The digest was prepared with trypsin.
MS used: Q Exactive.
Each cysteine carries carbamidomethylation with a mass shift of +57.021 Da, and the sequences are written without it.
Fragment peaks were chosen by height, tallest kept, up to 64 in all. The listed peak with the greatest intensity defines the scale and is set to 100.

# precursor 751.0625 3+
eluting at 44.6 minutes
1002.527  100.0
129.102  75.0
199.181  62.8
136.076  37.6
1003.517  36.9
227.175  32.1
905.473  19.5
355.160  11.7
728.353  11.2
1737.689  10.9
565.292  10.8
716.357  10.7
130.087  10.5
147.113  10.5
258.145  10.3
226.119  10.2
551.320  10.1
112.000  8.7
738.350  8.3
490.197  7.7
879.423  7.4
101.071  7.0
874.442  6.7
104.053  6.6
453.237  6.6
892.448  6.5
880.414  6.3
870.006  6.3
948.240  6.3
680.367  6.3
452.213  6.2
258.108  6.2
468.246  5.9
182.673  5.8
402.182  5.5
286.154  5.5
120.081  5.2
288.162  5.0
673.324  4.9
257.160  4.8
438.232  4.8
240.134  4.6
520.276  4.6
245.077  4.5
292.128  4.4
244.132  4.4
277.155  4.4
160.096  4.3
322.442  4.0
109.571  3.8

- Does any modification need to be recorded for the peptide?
  No, there is none to report.

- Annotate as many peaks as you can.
  Q immonium 101.071, M immonium 104.053, y1-H2O 129.102, y1-NH3 130.087, Y immonium 136.076, y1 147.113, a2 199.181, PQ internal 226.119, b2 227.175, y2-H2O 257.160, QE internal 258.108, y2-NH3 258.145, YI internal 277.155, YQ internal 292.128, PQE internal 355.160, y3 438.232, EPPQ internal 452.213, y7++ 453.237, PQEL internal 468.246, MDKD internal 490.197, KDYI internal 520.276, y4 551.320, y5 680.367, b6 716.357, b7 879.423, y7 905.473, y8 1002.527

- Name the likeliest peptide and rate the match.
  LLMDKDYIKEPPQELYQK
Match confidence: confident, 99%

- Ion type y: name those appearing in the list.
  y1, y3, y4, y5, y7 and y8.

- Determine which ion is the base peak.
  The peak at m/z 1002.527 is the ion y8, which here means the last 8 residues (PPQELYQK), charge 1+.

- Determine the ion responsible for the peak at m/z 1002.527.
  Peak at m/z 1002.527, assigned y8: the last 8 residues (PPQELYQK), charge 1+.